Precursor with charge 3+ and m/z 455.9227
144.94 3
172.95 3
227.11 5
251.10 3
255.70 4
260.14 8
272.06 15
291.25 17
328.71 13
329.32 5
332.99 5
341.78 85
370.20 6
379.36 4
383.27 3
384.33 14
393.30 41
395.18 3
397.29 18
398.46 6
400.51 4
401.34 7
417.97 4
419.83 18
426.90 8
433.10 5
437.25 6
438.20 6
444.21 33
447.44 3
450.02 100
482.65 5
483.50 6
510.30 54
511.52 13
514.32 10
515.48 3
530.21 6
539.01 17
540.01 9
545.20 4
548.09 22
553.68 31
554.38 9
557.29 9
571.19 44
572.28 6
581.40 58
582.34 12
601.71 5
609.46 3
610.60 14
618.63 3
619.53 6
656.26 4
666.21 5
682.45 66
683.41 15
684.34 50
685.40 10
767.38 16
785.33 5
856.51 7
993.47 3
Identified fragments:
260.14 → y(2) +IK
397.29 → y(3) +H
510.30 → y(4) +L
255.70 → y(4)++
581.40 → y(5) +A
291.25 → y(5)++
682.45 → y(6) +T
341.78 → y(6)++
426.90 → y(8)++ +GI
483.50 → y(9)++ +L
548.09 → y(10)++ +E
272.06 → b(2) +[-17.0265]-C[+57.0215]K
514.32 → b(4) +EL
571.19 → b(5) +G
684.34 → b(6) +I
785.33 → b(7) +T
393.30 → b(7)++
856.51 → b(8) +A
553.68 → b(10)++ +LH
610.60 → b(11)++ +I
539.01 → y(10)-H2O++
767.38 → b(7)-H2O
384.33 → b(7)-H2O++
419.83 → b(8)-H2O++
450.02 → p-H2O+++
515.48 → b(4) isotope
572.28 → b(5) isotope
582.34 → y(5) isotope
683.41 → y(6) isotope
685.40 → b(6) isotope
Top hit: [-17.0265]-C[+57.0215]KELGITALHIK (secure)
Chemical formula: C61H104N16O17S
Calculated monoisotopic mass: 1364.7486 Da
Mass error: -1.7 ppm
Bond coverage: 10 of 11
Protein: Small ribosomal subunit protein uS11 (RPS14, P62263)
Location: 85-96
Organism: Homo sapiens
Neutral mass: 1364.746 Da
Order taken from the database: C1-K2

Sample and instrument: The sample was prepared from Homo sapiens. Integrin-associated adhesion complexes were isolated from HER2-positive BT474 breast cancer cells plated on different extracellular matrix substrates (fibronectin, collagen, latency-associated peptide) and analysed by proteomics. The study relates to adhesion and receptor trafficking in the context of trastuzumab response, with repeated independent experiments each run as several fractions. For these measurements the instrument was LTQ FT. Expect fragment mass errors of up to 0.5 m/z.